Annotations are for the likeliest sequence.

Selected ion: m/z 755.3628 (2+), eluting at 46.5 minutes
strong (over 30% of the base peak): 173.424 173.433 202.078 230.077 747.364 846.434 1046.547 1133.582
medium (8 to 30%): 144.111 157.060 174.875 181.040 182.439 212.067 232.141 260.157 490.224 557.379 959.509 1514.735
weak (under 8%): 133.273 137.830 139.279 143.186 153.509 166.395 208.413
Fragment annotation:
* 212.07 = b(2)-H2O
* 230.08 = b(2)
* 232.14 = y(2)
* 490.22 = y(4)
* 747.36 = y(7)
* 846.43 = y(8)
* 959.51 = y(9)
* 1046.55 = y(10)
* 1133.58 = y(11)
Likeliest peptide: DNFSSIVSAVEEGR
Posterior probability: 99%
Close rivals: none in contention
Formula: C63H100N18O25 | Calculated monoisotopic mass: 1508.7107 Da | Precursor mass error: +0.2 ppm | Share of listed intensity explained: 51% | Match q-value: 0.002 | Source protein: Calcium-transporting ATPase (atp2a1l, A0A1S3NFL1) | Position in protein: 736-749 | Taxon: Salmo salar | Precursor neutral mass: 1508.711 Da | Termini: one end was not made by the enzyme

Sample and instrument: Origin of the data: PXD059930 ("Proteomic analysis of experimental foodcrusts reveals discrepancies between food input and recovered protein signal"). The protease here was trypsin. The fragmentation method was HCD, and the measurements were made on Orbitrap Fusion.